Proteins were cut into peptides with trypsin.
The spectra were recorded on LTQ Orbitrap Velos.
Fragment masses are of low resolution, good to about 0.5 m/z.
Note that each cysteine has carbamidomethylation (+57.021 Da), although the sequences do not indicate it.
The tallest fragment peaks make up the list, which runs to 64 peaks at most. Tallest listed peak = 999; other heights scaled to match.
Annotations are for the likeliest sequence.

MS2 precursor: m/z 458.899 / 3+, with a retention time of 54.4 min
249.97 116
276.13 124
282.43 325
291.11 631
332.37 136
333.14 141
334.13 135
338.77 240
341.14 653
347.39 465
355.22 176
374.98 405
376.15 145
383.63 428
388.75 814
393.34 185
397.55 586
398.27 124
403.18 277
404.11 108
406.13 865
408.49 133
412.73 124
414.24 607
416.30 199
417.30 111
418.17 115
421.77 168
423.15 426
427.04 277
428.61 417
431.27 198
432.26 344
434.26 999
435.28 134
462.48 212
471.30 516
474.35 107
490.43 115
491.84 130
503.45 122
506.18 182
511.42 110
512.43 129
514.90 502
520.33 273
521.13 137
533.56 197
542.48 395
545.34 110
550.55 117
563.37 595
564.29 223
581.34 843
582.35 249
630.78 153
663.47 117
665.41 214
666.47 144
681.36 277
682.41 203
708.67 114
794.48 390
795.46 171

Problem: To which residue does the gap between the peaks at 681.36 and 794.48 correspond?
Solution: Observed 113.12, residue mass 113.08, matched to leucine or isoleucine (L/I).

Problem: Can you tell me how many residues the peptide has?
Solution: Its length is 11 residues.

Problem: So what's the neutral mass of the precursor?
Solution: With 1.00728 as the proton mass, (m/z − 1.00728) × 3 = 1373.675 Da.

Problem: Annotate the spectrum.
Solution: 434.26 -> y4; 581.34 -> y5; 341.14 -> b5 2+; 291.11 -> y5 2+; 471.30 -> b7 2+; 514.90 -> b8 2+; 347.39 -> y3; 794.48 -> b6; 681.36 -> b5; 582.35 -> y5 isotope; 416.30 -> y4-H2O or b3-NH3; 435.28 -> y4 isotope; 276.13 -> y2 or a2; 550.55 -> b9 2+

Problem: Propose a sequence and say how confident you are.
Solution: M(+15.99)REFTLFSATR, 99%

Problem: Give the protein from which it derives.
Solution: Olfactomedin-like protein 3 (OLFML3, Q25C36), residues 184 to 194.

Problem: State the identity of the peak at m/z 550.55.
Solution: That's b9 2+ at m/z 550.55, in other words the first 9 residues (MREFTLFSA), charge 2+.

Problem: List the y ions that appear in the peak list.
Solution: y3, y4 and y5.

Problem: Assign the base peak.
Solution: m/z 434.26 is due to y4, that is, the last 4 residues (SATR), charge 1+.